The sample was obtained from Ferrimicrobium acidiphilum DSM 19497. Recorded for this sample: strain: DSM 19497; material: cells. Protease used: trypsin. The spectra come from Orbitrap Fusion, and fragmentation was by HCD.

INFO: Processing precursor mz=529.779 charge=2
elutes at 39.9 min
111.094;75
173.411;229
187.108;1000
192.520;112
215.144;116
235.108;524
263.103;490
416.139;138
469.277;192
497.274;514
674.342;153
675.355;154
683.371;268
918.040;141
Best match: DFLPTGGLAPA
Confidence: probable, 85%
Other contenders: none
Modifications: none
Formula: C49H75N11O15
Bonds covered: 3 of 10
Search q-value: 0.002
Species: Ferrimicrobium acidiphilum
Peptide ends: one end was not made by the enzyme
Order not shown by the fragments: D1-F2, P4-A9, P10-A11
Assignments:
111.094;75 = none
173.411;229 = none
187.108;1000 = y2+
192.520;112 = none
215.144;116 = none
235.108;524 = a2+
263.103;490 = b2+
416.139;138 = none
469.277;192 = none
497.274;514 = int. PTGGLA
674.342;153 = none
675.355;154 = none
683.371;268 = y8+
918.040;141 = none